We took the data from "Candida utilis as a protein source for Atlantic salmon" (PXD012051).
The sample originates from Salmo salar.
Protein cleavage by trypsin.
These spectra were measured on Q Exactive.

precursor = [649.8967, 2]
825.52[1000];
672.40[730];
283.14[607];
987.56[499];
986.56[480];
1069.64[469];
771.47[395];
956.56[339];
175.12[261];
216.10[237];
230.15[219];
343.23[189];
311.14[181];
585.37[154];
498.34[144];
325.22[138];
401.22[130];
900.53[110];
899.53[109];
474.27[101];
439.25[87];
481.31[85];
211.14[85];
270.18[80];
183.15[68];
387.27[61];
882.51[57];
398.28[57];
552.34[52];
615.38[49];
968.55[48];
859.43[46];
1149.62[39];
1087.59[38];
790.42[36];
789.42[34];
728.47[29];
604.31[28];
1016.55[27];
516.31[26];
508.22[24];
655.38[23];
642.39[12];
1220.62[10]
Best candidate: TKLMPIVEIVR
Est. probability: 99%
Also possible: none in contention
PTMs: none | Molecular formula: C59H107N15O15S | Calculated mass: 1297.7792 Da | Bond coverage: 8 of 10 | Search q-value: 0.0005 | Neutral mass: 1297.779 Da
Peak labels:
| m/z | ion |
|---|---|
| 175.12 | y(1)+ |
| 230.15 | b(2)+ |
| 325.22 | b(3)-H2O+ |
| 343.23 | b(3)+ |
| 387.27 | y(3)+ |
| 439.25 | internal PIVE |
| 474.27 | b(4)+ |
| 516.31 | y(4)+ |
| 552.34 | internal PIVEI |
| 615.38 | y(5)+ |
| 728.47 | y(6)+ |
| 825.52 | y(7)+ |
| 956.56 | y(8)+ |
| 1069.64 | y(9)+ |
Probable co-eluting peptide: FYSQVSSPLLR [z=2] - b(2)+ 311.14, y(4)+ 498.34, y(5)+ 585.37, y(6)+ 672.40, y(7)+ 771.47, y(8)+ 899.53, y(9)+ 986.56, y(10)+ 1149.62